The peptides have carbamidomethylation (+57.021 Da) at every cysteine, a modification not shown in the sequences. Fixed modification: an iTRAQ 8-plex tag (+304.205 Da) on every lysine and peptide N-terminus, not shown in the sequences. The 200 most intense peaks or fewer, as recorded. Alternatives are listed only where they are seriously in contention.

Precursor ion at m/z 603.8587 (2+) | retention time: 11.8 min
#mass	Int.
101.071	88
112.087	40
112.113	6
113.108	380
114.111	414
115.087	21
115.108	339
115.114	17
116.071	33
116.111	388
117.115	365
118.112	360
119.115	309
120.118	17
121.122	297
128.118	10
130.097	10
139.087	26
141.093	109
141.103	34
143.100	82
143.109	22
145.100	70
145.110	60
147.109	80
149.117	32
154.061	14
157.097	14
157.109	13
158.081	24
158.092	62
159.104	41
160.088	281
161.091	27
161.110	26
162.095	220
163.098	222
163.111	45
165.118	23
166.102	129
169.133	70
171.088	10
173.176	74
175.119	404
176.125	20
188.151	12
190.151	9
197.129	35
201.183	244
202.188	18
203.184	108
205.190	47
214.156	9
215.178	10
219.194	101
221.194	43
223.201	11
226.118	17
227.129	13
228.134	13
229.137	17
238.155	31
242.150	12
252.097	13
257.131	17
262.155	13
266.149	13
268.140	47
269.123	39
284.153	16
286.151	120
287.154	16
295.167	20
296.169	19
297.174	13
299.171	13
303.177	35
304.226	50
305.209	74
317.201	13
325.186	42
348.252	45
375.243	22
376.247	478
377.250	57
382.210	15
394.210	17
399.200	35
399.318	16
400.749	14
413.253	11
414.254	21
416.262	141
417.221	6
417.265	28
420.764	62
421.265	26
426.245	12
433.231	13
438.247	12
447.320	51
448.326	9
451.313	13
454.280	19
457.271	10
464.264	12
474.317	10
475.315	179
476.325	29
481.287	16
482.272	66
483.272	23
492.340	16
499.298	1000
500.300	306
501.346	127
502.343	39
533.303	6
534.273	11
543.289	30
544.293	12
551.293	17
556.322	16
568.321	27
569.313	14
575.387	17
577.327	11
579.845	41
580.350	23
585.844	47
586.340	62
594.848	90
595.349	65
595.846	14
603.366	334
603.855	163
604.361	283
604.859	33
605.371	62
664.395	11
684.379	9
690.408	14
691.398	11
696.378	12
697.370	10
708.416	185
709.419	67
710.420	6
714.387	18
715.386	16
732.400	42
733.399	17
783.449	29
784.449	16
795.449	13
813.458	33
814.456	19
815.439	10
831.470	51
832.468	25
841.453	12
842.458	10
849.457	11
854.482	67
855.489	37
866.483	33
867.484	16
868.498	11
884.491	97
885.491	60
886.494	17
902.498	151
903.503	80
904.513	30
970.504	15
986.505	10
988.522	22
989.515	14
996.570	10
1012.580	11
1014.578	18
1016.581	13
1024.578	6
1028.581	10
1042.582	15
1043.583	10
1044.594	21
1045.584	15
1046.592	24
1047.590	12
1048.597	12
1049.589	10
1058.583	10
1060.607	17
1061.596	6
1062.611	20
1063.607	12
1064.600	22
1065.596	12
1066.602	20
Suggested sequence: AVQSTLQR
P(correct): 98%
Other candidates: none
Mods: only the fixed ones | Molecular formula: C44[13C]7H91N16[15N]O16 | Error: -0.5 ppm | Explained intensity: 52% | Bonds covered: 6 of 7 | Protein's organism: Microcystis aeruginosa | Neutral mass: 1205.703 Da | Residues whose order the peaks leave open: Q3-S4
Fragment ions: 175.12: y1, 303.18: y2, 416.26: y3, 732.40: y6, 831.47: y7, 376.25: b1, 475.32: b2, 690.41: b4, 157.11: y1-H2O, 158.09: y1-NH3, 286.15: y2-NH3, 499.30: y4-H2O, 714.39: y6-H2O, 813.46: y7-H2O, 348.25: a1, 447.32: a2, 575.39: a3, 594.85: precursor-H2O^2, 603.86: precursor^2, 214.16: internal LQ-CO, 228.13: internal VQ, 242.15: internal LQ, 101.07: imm. Q, 112.09: imm. R-NH3, 113.11: tag reporter, 114.11: tag reporter, 115.11: tag reporter, 115.11: tag reporter, 116.11: tag reporter, 117.12: tag reporter, 118.11: tag reporter, 119.12: tag reporter, 120.12: tag reporter, 121.12: tag reporter, 287.15: y2-NH3 iso1, 377.25: b1 iso1, 417.27: y3 iso1, 448.33: a2 iso1, 500.30: y4-H2O iso1, 595.35: precursor-H2O^2 iso1, 595.85: precursor-H2O^2 iso2, 715.39: y6-H2O iso1, 733.40: y6 iso1, 814.46: y7-H2O iso1, 832.47: y7 iso1

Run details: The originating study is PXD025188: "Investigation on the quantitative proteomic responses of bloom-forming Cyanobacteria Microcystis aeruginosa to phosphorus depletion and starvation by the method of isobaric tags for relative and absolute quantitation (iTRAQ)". The sample derives from Microcystis aeruginosa. Conditions of this sample: strain: FACHB-905; material: cells; medium: BG-11 with varied phosphorus; time: 7 days; mixed conditions: phosphorus 5.4 mg/L (2 replicates), 0.054 mg/L (3 replicates), 0 mg/L (3 replicates); fraction: SCX fraction 5. Proteolysis was carried out with trypsin. MS2 spectra: HCD, acquired on Q Exactive HF.